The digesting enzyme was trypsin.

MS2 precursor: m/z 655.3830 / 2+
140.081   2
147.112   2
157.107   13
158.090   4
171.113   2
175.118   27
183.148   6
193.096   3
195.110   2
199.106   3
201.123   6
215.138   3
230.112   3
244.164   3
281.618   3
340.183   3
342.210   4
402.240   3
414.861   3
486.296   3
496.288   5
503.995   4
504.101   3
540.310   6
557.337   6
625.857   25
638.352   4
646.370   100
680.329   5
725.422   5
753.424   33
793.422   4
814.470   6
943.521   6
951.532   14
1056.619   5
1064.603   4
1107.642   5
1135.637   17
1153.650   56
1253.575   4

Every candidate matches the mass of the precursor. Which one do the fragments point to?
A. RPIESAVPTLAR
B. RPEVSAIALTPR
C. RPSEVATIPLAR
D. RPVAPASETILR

A, peptide RPIESAVPTLAR.

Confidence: firm, 99%
Explained peaks: y1-18 (157.107), y1-17 (158.090), internal AV (171.113), y1 (175.118), internal PT (199.106), internal TL (215.138), internal PIE (340.183), y3-17 (342.210), b4 (496.288), y5-17 (540.310), y5 (557.337), parent-18(2+) (646.370), a7 (725.422), b7 (753.424), y8 (814.470), y9 (943.521), b9 (951.532), y10 (1056.619), b10 (1064.603), a11 (1107.642), b11 (1135.637), y11 (1153.650)